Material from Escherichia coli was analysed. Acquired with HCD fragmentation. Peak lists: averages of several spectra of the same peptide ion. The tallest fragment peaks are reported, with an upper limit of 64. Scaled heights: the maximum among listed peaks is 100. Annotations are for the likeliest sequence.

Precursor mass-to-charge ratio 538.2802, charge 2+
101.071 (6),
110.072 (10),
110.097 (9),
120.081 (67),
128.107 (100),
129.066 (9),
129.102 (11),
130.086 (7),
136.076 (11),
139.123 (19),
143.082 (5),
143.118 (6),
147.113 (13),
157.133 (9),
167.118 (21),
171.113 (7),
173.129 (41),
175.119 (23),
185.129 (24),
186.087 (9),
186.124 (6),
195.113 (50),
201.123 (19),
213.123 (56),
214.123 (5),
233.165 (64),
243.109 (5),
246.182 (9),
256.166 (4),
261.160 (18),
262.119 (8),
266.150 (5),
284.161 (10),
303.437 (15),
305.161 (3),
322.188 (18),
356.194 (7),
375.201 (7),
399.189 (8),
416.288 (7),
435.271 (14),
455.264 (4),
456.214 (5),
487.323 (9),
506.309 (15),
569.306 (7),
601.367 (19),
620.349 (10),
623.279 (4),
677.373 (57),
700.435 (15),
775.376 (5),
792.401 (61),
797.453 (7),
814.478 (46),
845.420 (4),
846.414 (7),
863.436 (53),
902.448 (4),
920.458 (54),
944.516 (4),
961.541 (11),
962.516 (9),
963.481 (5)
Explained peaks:
m/z 128.107: a1
m/z 120.081: Imm-F
m/z 233.165: internal LF-CO
m/z 792.401: y7
m/z 677.373: y6
m/z 213.123: b2
m/z 920.458: y9
m/z 863.436: y8
m/z 195.113: b2-H2O
m/z 185.129: a2
m/z 175.119: y1
m/z 261.160: internal LF
m/z 322.188: y2
m/z 506.309: y4
m/z 435.271: y3
m/z 620.349: y5
m/z 284.161: b3
m/z 129.066: internal GA
m/z 186.087: internal NA
m/z 399.189: b4
m/z 846.414: y8-NH3
m/z 356.194: internal GNAL
m/z 101.071: internal GA-CO
m/z 266.150: b3-H2O
m/z 243.109: internal GNA
m/z 214.123: b2 isotope
m/z 775.376: y7-NH3
m/z 902.448: y9-H2O
m/z 845.420: y8-H2O
m/z 623.279: b7-H2O
m/z 256.166: a3
m/z 305.161: y2-NH3
Leading candidate: [Acetyl]-LGADGNALFR
Chance of being right: 99%
Modifications: acetylation on the N-terminus
Molecular formula: C47H74N14O15
Explained intensity: 67%
Bond coverage: 9 of 9
Taxon: Escherichia coli
Order not shown by the fragments: none